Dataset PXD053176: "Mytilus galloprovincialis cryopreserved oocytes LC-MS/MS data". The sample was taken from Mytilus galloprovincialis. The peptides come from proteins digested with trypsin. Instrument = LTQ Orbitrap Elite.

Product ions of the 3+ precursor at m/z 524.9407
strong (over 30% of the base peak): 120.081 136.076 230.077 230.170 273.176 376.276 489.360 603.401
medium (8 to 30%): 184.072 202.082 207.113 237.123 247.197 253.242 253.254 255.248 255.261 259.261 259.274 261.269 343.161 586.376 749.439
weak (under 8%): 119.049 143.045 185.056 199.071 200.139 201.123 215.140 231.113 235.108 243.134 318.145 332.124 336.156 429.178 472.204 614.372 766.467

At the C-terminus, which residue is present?
K, lysine.

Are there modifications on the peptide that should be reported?
Yes (a TMT 6/10/11-plex tag on K11).

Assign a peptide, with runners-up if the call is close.
NDLESFTYNLK[+229.1629]
Probability: 99%

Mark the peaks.
immonium F 120.08; immonium Y 136.08; a2+ 202.08; SF-CO internal 207.11; LE-CO internal 215.14; b2+ 230.08; cleaved tag 230.17; SF internal 235.11; LE internal 243.13; SFT-H2O internal 318.15; SFT internal 336.16; b3+ 343.16; y1+ 376.28; b4+ 472.20; y2+ 489.36; y3-NH3+ 586.38; y3+ 603.40; y4-NH3+ 749.44; y4+ 766.47

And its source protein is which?
Endoplasmic reticulum chaperone BIP (MGAL_10B043700, A0A8B6DZ82), residues 613 to 623.

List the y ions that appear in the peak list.
y1, y2, y3 and y4.

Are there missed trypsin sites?
Zero.